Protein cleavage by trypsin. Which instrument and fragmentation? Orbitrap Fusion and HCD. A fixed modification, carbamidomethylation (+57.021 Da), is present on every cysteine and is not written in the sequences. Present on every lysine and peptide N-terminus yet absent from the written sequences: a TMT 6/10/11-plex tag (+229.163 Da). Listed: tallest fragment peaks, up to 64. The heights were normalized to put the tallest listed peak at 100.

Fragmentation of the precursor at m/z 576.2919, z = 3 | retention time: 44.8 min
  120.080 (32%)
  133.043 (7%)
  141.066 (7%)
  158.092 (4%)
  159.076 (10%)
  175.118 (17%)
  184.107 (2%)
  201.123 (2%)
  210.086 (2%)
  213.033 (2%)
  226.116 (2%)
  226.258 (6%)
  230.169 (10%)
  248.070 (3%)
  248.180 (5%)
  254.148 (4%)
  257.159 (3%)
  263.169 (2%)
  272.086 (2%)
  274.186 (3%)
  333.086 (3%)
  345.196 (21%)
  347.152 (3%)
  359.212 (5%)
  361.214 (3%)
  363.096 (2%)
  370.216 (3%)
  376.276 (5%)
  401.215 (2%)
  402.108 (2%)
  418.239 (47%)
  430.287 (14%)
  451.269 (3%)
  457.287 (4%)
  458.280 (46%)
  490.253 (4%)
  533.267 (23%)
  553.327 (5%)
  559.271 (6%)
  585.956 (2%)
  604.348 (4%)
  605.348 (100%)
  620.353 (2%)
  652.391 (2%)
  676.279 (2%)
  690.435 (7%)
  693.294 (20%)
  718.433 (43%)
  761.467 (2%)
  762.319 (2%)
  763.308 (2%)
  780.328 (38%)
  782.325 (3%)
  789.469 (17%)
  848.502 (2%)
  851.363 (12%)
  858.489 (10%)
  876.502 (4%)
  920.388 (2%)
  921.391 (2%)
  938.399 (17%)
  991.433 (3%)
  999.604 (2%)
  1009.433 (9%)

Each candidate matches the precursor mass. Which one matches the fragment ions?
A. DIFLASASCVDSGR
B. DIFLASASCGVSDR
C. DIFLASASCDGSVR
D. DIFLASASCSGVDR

C fits best.

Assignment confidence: 99%
Marked peaks: 120.08 -> F immonium | 133.04 -> C(cam) immonium | 141.07 -> internal-AS-H2O | 158.09 -> y_1-NH3+ | 159.08 -> internal-AS | 175.12 -> y_1+ | 230.17 -> whole tag | 248.07 -> internal-SC | 257.16 -> y_2-NH3+ | 274.19 -> y_2+ | 333.09 -> internal-CDG | 345.20 -> b_1+ | 347.15 -> y_6++ | 361.21 -> y_3+ | 363.10 -> internal-SCD | 401.22 -> y_4-NH3+ | 418.24 -> y_4+ | 430.29 -> a_2+ | 458.28 -> b_2+ | 533.27 -> y_5+ | 605.35 -> b_3+ | 690.44 -> a_4+ | 693.29 -> y_6+ | 718.43 -> b_4+ | 762.32 -> y_7-H2O+ | 763.31 -> y_7-NH3+ | 780.33 -> y_7+ | 789.47 -> b_5+ | 848.50 -> a_6+ | 851.36 -> y_8+ | 858.49 -> b_6-H2O+ | 876.50 -> b_6+ | 920.39 -> y_9-H2O+ | 921.39 -> y_9-H2O+ M+1 | 938.40 -> y_9+ | 1009.43 -> y_10+